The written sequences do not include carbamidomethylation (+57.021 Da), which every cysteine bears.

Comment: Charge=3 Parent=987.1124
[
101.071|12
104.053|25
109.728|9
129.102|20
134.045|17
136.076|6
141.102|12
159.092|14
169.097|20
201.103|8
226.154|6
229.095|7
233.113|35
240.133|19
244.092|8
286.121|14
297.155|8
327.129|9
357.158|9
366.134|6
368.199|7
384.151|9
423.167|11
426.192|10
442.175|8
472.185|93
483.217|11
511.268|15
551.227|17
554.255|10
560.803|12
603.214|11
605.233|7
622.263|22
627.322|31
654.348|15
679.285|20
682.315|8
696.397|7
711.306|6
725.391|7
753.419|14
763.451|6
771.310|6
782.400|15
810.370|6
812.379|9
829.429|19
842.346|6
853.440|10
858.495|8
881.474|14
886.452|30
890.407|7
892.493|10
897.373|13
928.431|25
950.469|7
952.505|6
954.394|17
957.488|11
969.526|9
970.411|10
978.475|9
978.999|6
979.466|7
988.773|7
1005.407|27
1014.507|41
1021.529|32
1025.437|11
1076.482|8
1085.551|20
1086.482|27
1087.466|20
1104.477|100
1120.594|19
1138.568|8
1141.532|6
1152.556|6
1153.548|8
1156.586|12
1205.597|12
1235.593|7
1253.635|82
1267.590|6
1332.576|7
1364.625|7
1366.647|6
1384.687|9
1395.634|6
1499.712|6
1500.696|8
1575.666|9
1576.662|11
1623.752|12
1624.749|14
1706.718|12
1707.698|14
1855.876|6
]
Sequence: MYQGAAGPGGDVPMGADMPAAGAGPKIEEVD
How sure: very high, 99%
PTMs: none
Elemental formula: C125H195N33O44S3
Calculated mass: 2958.3198 Da
Precursor mass error: -1.5 ppm
Matched intensity: 57%
Bond coverage: 18 of 30
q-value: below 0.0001
Assignments: 1104.477 [b12], 472.185 [int(PMGAD)], 1253.635 [y13], 1014.507 [y10], 233.113 [y2], 627.322 [y13^2+], 886.452 [y8], 1005.407 [b11], 928.431 [y19^2+], 104.053 [immonium M], 622.263 [b6], 679.285 [b7], 169.097 [int(PA)], 1085.551 [y11], 240.133 [int(PAA)], 829.429 [y7], 551.227 [b5], 134.045 [y1], 286.121 [int(PMG)], 1156.586 [y12], 141.102 [int(PA-CO)], 101.071 [immonium Q], 1576.662 [b17 isotope], 957.488 [y9], 423.167 [b3], 1384.687 [y14], 357.158 [int(PMGA)], 1575.666 [b17], 327.129 [int(PGGD)], 1138.568 [y12-H2O], 297.155 [int(AAGP)], 1076.482 [a12], 244.092 [int(GAD)], 1332.576 [b14], 696.397 [int(PKIEEV)], 605.233 [b6-NH3], 136.076 [immonium Y], 1855.876 [y19], 1499.712 [y15], 226.154 [int(PK)]

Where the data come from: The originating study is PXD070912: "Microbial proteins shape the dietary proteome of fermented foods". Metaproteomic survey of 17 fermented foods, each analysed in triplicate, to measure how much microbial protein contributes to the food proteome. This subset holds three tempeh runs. Experimental condition: material: tempeh; extract: SDS lysate, S-Trap tryptic peptides. Peptides were generated by digestion with trypsin. Tandem mass spectra were obtained on Orbitrap Exploris 480 by means of HCD fragmentation.